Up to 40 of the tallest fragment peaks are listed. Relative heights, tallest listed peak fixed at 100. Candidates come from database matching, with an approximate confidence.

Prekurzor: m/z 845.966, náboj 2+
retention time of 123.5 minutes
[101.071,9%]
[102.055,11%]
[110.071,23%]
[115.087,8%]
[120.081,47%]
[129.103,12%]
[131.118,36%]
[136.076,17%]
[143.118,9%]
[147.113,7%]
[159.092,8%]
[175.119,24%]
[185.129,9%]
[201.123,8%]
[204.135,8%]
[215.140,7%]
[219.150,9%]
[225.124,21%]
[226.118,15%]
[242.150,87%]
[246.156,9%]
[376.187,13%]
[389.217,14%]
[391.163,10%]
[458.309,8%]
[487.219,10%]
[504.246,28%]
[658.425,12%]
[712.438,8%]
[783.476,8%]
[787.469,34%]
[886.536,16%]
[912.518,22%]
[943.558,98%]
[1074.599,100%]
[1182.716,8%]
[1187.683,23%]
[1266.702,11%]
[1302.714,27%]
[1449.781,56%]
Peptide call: LQFDIMGVETVLVAR
Probability correct: 0.99
Mods: none; Monoisotopic mass: 1689.9124 Da; Explained intensity: 75%; Cleavages seen: 11 of 14; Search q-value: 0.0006; Order not fixed by the main ion series: L1-Q2, T10-V11, L12-V13
Fragment assignments:
y1: 175.119
y2: 246.156
y4: 458.309
y6: 658.425
y7: 787.469
y8: 886.536
y9: 943.558
y10: 1074.599
y11: 1187.683
y12: 1302.714
y13: 1449.781
b2: 242.150
b3: 389.217
b4: 504.246
b2-NH3: 225.124
b4-NH3: 487.219
internal-TV: 201.123
internal-FDI: 376.187
internal-QFD: 391.163
imm. Q: 101.071
imm. E: 102.055
imm. F: 120.081

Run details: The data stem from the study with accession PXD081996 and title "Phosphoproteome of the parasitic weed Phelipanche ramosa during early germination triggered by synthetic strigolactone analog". Experimental condition: organism: Phelipanche ramosa; material: seeds. Cleavage enzyme: trypsin. Acquisition details: instrument Orbitrap Exploris 240, fragmentation HCD.